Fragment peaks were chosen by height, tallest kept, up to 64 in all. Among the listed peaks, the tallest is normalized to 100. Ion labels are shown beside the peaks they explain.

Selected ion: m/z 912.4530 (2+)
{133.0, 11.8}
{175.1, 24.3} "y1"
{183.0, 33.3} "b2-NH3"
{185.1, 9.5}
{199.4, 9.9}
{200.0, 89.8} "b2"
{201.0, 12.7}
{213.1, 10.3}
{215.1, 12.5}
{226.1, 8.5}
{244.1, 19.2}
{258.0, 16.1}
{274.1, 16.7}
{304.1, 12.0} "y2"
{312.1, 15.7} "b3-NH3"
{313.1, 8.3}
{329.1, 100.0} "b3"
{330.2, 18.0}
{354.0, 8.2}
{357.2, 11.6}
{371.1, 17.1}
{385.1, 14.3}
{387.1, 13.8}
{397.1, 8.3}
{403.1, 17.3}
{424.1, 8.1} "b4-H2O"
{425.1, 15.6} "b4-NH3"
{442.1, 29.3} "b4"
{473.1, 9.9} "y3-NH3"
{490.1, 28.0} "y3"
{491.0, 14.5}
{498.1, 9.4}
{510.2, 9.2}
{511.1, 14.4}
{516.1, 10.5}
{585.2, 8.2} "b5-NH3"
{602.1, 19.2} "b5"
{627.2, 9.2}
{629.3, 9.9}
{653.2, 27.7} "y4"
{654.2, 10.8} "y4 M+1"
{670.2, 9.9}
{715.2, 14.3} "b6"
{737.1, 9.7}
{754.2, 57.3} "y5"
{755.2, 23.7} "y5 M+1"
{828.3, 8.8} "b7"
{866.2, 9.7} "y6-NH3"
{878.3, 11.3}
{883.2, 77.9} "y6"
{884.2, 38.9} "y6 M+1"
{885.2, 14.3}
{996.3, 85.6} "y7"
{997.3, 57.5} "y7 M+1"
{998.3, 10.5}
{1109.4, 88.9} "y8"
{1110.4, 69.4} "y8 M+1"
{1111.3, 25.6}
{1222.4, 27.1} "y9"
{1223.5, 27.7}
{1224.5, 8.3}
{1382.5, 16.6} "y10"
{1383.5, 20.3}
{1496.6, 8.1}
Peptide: AQELC[Carbamidomethyl]ILLETYWER
Estimated confidence: secure, 99%
Competing matches: none close
Theoretical neutral mass: 1822.8924 Da
Error: -0.5 ppm
Share of listed intensity explained: 68%
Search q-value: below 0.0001
Residues whose order the peaks leave open: A1-Q2

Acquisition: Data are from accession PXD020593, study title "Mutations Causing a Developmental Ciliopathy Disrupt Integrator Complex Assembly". Species listed for the study: Drosophila melanogaster and Homo sapiens. Sample conditions: strain: S2. Enzyme: trypsin. The data come from Orbitrap Fusion. Low-resolution MS/MS; allow 0.5 m/z on fragment masses.